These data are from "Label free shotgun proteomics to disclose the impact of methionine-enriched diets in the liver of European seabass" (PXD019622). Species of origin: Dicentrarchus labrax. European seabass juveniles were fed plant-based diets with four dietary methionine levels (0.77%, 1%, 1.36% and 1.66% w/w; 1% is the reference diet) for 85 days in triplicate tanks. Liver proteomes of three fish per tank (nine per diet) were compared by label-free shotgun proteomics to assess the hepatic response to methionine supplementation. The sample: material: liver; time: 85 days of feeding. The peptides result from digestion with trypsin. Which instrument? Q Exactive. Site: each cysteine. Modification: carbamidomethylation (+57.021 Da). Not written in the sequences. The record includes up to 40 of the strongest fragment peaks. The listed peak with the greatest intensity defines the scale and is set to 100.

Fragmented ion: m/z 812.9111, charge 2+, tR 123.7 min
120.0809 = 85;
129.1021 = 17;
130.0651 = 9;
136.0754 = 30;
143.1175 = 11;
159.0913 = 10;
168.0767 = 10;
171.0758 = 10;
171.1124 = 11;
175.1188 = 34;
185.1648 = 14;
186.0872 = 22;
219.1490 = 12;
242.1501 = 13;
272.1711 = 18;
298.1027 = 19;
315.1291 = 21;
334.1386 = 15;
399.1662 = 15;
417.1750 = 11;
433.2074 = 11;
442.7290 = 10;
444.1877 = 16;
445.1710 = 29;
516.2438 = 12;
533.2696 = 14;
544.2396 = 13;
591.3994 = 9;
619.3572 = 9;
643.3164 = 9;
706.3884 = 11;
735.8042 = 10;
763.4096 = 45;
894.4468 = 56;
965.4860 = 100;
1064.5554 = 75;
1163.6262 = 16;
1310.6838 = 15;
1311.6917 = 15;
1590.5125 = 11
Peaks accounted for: 175.1188 [y1 +R] | 619.3572 [y5] | 706.3884 [y6 +S] | 763.4096 [y7 +G] | 894.4468 [y8 +M] | 965.4860 [y9 +A] | 1064.5554 [y10 +V] | 1163.6262 [y11 +V] | 1310.6838 [y12 +F] | 186.0872 [b2 +QG] | 315.1291 [b3 +E] | 168.0767 [b2-H2O] | 298.1027 [b3-NH3] | 444.1877 [b4-H2O] | 445.1710 [b4-NH3] | 544.2396 [b5-NH3] | 143.1175 [internal VA-CO] | 171.1124 [internal VA] | 334.1386 [internal GEF] | 433.2074 [internal GEFV] | 120.0809 [immonium F] | 1311.6917 [y12 M+1]
Hits:
1. QGEFVVAMGSPFSLR - 99%
Molecular formula: C73H113N19O21S
Error: -0.2 ppm
Matched intensity: 73%
Backbone bonds with an ion: 10 of 14
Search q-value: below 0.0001
Source protein: Serine protease HTRA2, mitochondrial (LOC127355090, A0A8C4H3S8)
Protein positions: 238-252
Precursor neutral mass: 1623.808 Da
Order taken from the database: Q1-G2, P11-L14